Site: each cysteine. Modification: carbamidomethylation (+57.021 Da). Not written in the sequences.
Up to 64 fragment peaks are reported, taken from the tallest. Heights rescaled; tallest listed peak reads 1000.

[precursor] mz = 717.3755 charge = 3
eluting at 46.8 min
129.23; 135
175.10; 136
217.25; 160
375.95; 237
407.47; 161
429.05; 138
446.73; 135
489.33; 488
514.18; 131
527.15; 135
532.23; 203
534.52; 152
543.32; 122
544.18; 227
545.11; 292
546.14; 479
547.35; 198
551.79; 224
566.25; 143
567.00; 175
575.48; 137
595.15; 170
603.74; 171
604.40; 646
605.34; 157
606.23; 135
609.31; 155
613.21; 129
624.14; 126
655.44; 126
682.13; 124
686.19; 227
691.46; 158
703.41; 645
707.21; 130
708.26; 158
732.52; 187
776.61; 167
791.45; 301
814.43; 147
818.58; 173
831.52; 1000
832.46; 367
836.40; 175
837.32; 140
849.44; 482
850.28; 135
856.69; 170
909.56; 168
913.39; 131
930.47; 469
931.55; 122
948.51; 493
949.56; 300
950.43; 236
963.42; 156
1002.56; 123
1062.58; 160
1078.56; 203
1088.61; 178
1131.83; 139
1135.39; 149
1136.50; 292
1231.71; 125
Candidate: SELKDLYVNSAVQVDISGGR
Estimated probability: 99%
Modifications: none
Chemical formula: C92H152N26O33
Calculated monoisotopic mass: 2149.1015 Da
Precursor mass error: +1.5 ppm
Explained intensity: 42%
Bonds covered: 10 of 19
Protein's organism: Arabidopsis thaliana
Measured neutral mass: 2149.105 Da
Order not fixed by the main ion series: S1-E2, L3-Y7, V12-Q13, I16-G19
Peaks accounted for:
129.23; 135 "?"
175.10; 136 "y(1)"
217.25; 160 "b(2)"
375.95; 237 "?"
407.47; 161 "?"
429.05; 138 "?"
446.73; 135 "?"
489.33; 488 "y(5)"
514.18; 131 "?"
527.15; 135 "?"
532.23; 203 "?"
534.52; 152 "?"
543.32; 122 "?"
544.18; 227 "?"
545.11; 292 "y(11)++"
546.14; 479 "?"
547.35; 198 "?"
551.79; 224 "?"
566.25; 143 "?"
567.00; 175 "?"
575.48; 137 "b(10)++"
595.15; 170 "?"
603.74; 171 "?"
604.40; 646 "y(6)"
605.34; 157 "y(6) isotope"
606.23; 135 "?"
609.31; 155 "?"
613.21; 129 "?"
624.14; 126 "?"
655.44; 126 "?"
682.13; 124 "?"
686.19; 227 "?"
691.46; 158 "?"
703.41; 645 "y(7)"
707.21; 130 "?"
708.26; 158 "?"
732.52; 187 "?"
776.61; 167 "?"
791.45; 301 "?"
814.43; 147 "y(8)-NH3"
818.58; 173 "?"
831.52; 1000 "y(8) or b(15)++"
832.46; 367 "?"
836.40; 175 "?"
837.32; 140 "?"
849.44; 482 "b(7)"
850.28; 135 "b(7) isotope"
856.69; 170 "?"
909.56; 168 "?"
913.39; 131 "?"
930.47; 469 "y(9)"
931.55; 122 "?"
948.51; 493 "b(8)"
949.56; 300 "b(8) isotope"
950.43; 236 "?"
963.42; 156 "?"
1002.56; 123 "?"
1062.58; 160 "b(9)"
1078.56; 203 "?"
1088.61; 178 "y(11)"
1131.83; 139 "?"
1135.39; 149 "?"
1136.50; 292 "?"
1231.71; 125 "?"

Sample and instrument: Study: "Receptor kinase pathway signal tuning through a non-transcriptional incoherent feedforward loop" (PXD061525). The sample material stems from Arabidopsis thaliana. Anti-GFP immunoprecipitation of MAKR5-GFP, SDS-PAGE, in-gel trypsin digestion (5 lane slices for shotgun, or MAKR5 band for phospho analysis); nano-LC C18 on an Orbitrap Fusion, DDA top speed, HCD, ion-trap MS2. Sample conditions: treatment: CLE45 peptide; material: roots; dose: 20 nM; time: 3 h treatment; extract: anti-GFP immunoprecipitate, gel lane 15-250 kDa. Proteins were cut into peptides with trypsin. Analysis was carried out on Orbitrap Fusion. Expect fragment mass errors of up to 0.5 m/z.